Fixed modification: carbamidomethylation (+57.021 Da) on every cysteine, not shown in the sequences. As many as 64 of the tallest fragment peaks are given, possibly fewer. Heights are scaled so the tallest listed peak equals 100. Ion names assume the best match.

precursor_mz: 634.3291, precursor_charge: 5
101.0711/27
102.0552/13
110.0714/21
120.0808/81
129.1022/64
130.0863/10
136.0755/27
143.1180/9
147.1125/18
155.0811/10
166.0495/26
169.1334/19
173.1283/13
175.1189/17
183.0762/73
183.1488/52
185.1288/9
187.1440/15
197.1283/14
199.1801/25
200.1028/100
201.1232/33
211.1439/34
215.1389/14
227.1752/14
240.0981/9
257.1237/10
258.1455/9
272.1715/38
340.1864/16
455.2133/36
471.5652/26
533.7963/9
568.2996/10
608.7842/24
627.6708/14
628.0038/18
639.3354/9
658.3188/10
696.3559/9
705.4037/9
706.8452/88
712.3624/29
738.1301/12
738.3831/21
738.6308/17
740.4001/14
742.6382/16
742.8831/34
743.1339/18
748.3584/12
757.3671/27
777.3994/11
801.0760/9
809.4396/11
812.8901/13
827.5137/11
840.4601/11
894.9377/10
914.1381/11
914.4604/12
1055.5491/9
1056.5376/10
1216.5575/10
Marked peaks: 147.1125 y1+ +K, 712.3624 y6+, 840.4601 y7+ +K, 1056.5376 y9+ +TD, 1216.5575 y10+ +C, 608.7842 y10++, 658.3188 y11++ +V, 706.8452 y12++ +P, 471.5652 y12+++, 757.3671 y13++ +T, 894.9377 y15++ +FQ, 200.1028 b2+ +AQ, 129.1022 y1-H2O+, 130.0863 y1-NH3+, 258.1455 y2-H2O+, 748.3584 y13-H2O++, 812.8901 y14-NH3++, 183.0762 b2-NH3+, 169.1334 int PV-CO, 183.1488 int PL-CO, 185.1288 int LA, 197.1283 int PV, 211.1439 int PL, 340.1864 int PLE, 455.2133 int PLED, 568.2996 int PLEDL, 639.3354 int PLEDLA, 101.0711 Q immonium, 102.0552 E immonium, 110.0714 H immonium, 120.0808 F immonium
Proposed sequence: AQPLEDLAGLKELFQTPVCTDKPTTHEK as its M+1 isotope, probability 90%
Formula: C139H224N36O46S
Intensity explained: 63%
Bonds covered: 10 of 27
Source protein: Proliferation marker protein Ki-67 (MKI67, P46013)
Location: 1461-1488
Organism: Homo sapiens
Measured neutral mass: 3166.609 Da (M+1 peak)
Order not shown by the fragments: A1-Q2, P3-L13, F14-Q15, T20-D21, P23-E27

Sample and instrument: Sample: Homo sapiens. The sample: strain: primary erythroid progenitor (CFU-E) cells; material: whole cell lysate; clinical group: healthy donor; treatment: unstimulated, growth factor deprived; method: label-free LC-MS/MS, Q Exactive. Proteins were cut into peptides with trypsin. Tandem mass spectra were obtained by HCD.